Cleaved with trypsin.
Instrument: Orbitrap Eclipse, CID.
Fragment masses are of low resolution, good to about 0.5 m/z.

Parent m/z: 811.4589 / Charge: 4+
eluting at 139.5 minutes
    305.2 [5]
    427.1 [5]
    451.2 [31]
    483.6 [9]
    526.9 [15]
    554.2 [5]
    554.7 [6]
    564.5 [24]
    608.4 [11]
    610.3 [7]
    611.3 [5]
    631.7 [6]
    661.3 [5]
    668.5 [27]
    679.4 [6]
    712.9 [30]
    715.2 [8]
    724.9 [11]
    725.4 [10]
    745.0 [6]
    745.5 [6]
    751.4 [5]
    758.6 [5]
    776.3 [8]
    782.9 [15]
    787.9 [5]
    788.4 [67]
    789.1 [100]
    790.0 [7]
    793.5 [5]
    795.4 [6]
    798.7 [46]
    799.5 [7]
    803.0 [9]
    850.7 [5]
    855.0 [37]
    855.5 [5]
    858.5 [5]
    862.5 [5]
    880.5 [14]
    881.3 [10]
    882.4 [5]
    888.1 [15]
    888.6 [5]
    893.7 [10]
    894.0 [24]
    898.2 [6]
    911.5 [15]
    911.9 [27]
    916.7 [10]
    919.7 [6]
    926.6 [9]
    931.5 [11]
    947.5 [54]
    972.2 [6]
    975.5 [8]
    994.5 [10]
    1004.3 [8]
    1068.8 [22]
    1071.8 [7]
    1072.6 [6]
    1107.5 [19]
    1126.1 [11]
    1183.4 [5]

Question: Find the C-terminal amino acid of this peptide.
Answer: K = lysine.

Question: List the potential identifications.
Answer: (tmtpro)-DK(tmtpro)GVDVIIEMLANENLSNDLK(tmtpro) (confidence 0.99)

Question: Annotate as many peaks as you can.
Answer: [(451.2, "y1"), (554.2, "y7^2"), (564.5, "y2"), (668.5, "b7^2"), (679.4, "y3"), (724.9, "b8^2"), (793.5, "y4"), (855.0, "b10^2"), (862.5, "y5-H2O"), (880.5, "y5"), (898.2, "y13^2"), (911.9, "b11^2"), (947.5, "b12^2"), (975.5, "y6-H2O"), (1004.3, "b13^2"), (1068.8, "b14^2"), (1107.5, "y7")]